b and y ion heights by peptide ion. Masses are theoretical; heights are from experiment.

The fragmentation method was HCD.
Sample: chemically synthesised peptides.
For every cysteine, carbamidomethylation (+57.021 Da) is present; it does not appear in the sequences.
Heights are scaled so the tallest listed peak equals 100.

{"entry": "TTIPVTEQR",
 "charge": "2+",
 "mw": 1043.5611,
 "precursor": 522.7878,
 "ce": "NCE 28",
 "peakList": [[175.119, 2, "y1"], [203.103, 14, "b2"], [303.178, 2, "y2"], [316.187, 2, "b3"], [365.198, 44, "y6^2"], [421.740, 16, "y7^2"], [533.268, 5, "y4"], [632.336, 5, "y5"], [729.389, 100, "y6"], [842.473, 7, "y7"]]}

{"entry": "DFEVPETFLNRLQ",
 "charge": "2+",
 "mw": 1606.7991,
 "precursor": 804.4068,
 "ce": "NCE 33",
 "peakList": [[147.076, 3, "y1"], [260.160, 1, "y2"], [263.103, 72, "b2"], [392.145, 93, "b3"], [416.262, 2, "y3"], [491.214, 7, "b4"], [530.305, 6, "y4"], [559.304, 17, "y9^2"], [608.838, 2, "y10^2"], [643.389, 6, "y5"], [790.457, 6, "y6"], [891.505, 13, "y7"], [1020.547, 5, "y8"], [1117.600, 100, "y9"], [1216.668, 4, "y10"], [1345.711, 1, "y11"], [1348.653, 1, "b11"]]}

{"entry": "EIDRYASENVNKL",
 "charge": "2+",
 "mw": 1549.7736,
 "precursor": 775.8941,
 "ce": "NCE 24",
 "peakList": [[132.102, 1, "y1"], [260.197, 66, "y2"], [374.240, 67, "y3"], [473.308, 11, "y4"], [514.262, 8, "b4"], [539.744, 21, "b9^2"], [587.351, 27, "y5"], [589.278, 21, "b10^2"], [597.317, 34, "y10^2"], [646.299, 9, "b11^2"], [654.831, 5, "y11^2"], [677.325, 8, "b5"], [710.347, 33, "b12^2"], [711.373, 15, "y12^2"], [716.394, 4, "y6"], [748.362, 35, "b6"], [803.426, 13, "y7"], [835.394, 15, "b7"], [874.463, 5, "y8"], [964.437, 41, "b8"], [1037.526, 2, "y9"], [1078.480, 41, "b9"], [1177.548, 100, "b10"], [1291.591, 85, "b11"], [1308.654, 3, "y11"], [1419.686, 2, "b12"]]}

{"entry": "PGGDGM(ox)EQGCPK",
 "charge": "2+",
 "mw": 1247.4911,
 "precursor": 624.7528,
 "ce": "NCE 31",
 "peakList": [[147.113, 6, "y1"], [155.081, 29, "b2"], [212.103, 18, "b3"], [244.166, 100, "y2"], [327.130, 57, "b4"], [384.151, 5, "b5"], [404.196, 12, "y3"], [461.218, 34, "y4"], [461.691, 1, "y8^2"], [519.205, 1, "y9^2"], [531.187, 8, "b6"], [547.716, 4, "y10^2"], [576.226, 10, "y11^2"], [589.276, 22, "y5"], [660.229, 10, "b7"], [718.319, 26, "y6"], [788.288, 9, "b8"], [845.309, 6, "b9"], [865.354, 8, "y7"], [922.376, 41, "y8"], [1005.340, 25, "b10"], [1037.403, 10, "y9"], [1094.424, 23, "y10"], [1151.446, 58, "y11"]]}

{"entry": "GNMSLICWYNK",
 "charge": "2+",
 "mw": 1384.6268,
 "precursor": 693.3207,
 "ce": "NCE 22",
 "peakList": [[147.113, 13, "y1"], [172.072, 35, "b2"], [261.156, 23, "y2"], [303.112, 22, "b3"], [390.144, 16, "b4"], [424.219, 23, "y3"], [503.228, 20, "b5"], [607.788, 29, "y9^2"], [610.298, 29, "y4"], [616.312, 18, "b6"], [770.329, 96, "y5"], [776.343, 6, "b7"], [883.413, 100, "y6"], [962.422, 4, "b8"], [996.497, 50, "y7"], [1083.529, 67, "y8"], [1214.570, 12, "y9"]]}